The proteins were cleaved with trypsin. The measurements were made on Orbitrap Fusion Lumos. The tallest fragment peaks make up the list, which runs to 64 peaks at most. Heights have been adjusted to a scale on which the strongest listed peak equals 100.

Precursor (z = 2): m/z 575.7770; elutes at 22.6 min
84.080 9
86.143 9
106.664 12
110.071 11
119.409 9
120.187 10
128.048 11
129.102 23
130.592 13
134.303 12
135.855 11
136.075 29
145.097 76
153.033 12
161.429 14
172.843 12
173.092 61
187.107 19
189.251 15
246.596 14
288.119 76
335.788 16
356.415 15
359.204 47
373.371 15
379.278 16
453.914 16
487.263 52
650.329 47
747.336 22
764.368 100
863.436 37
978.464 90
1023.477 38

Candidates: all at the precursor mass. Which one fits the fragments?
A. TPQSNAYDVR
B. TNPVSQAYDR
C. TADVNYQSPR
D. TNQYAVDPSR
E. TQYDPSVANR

The answer is C. In terms of matched b and y ions, the counts are 0 for A, 0 for B, 8 for C, 1 for D and 0 for E.

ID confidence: 99%
Explained peaks:
y3 359.20
y4 487.26
y5 650.33
y6 764.37
y7 863.44
y8 978.46
b2 173.09
b3 288.12
y6-NH3 747.34
a2 145.10
imm. Y 136.08